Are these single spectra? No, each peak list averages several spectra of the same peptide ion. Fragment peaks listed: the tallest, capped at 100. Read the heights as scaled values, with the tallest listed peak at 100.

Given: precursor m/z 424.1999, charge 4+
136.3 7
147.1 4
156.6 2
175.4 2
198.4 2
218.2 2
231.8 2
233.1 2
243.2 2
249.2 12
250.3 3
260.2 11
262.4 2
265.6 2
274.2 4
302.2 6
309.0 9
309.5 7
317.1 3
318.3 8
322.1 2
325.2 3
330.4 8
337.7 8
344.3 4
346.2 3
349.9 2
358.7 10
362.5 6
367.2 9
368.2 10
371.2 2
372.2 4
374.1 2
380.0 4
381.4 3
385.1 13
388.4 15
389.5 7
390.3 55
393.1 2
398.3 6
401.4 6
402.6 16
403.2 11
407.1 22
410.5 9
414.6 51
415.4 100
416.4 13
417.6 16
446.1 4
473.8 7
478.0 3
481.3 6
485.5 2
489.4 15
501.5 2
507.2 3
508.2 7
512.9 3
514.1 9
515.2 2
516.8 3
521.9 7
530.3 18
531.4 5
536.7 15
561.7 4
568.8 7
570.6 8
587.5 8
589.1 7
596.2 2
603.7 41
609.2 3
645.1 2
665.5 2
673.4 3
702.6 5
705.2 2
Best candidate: DGHPIDVEDINDQAR (prob. 99%)
Molecular formula: C69H108N22O28; Calculated mass: 1692.7703 Da; Matched intensity: 15%; Species: Escherichia coli
Ions assigned:
- 358.7: b7-18^2 or y6^2
- 407.1: b4
- 489.4: y4
- 530.3: y9^2
- 603.7: b11^2 or y5

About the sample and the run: The sample was prepared from Escherichia coli. Which fragmentation method? CID. MS2 resolution: low (0.5 m/z tolerance).